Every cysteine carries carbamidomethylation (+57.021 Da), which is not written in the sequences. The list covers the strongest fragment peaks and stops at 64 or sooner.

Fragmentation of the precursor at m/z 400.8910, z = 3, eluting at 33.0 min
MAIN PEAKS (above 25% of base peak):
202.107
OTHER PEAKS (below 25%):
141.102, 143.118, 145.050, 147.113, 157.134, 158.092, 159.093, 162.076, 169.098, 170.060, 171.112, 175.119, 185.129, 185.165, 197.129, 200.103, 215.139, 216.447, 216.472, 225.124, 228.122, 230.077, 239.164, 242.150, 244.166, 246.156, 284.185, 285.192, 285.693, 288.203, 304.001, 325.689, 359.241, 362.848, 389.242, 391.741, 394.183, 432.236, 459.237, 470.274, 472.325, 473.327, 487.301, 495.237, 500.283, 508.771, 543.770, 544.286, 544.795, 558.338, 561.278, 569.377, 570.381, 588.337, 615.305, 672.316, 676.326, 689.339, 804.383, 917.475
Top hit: LAVLQEERDK, 90%
Modifications: none
Molecular formula: C51H89N15O18
Monoisotopic mass: 1199.6510 Da
Matched intensity: 8%
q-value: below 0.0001
Organism: Bos taurus
Measured neutral mass: 1199.651 Da
Order taken from the database: E6-D9
Interpreted peaks:
147.113 y1
676.326 y5
804.383 y6
917.475 y7
459.237 y7(2+)
508.771 y8(2+)
544.286 y9(2+)
185.129 b2
394.183 y6-17(2+)
157.134 a2

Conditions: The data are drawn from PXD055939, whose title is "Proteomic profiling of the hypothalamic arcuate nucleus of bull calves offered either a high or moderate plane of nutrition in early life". Sample origin: Bos taurus. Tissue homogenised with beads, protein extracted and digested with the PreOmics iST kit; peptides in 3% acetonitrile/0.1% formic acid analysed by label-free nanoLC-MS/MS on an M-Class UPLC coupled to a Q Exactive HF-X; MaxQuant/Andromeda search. Sample details: material: hypothalamic arcuate nucleus. The digest was prepared with trypsin. MS/MS fragmentation: HCD.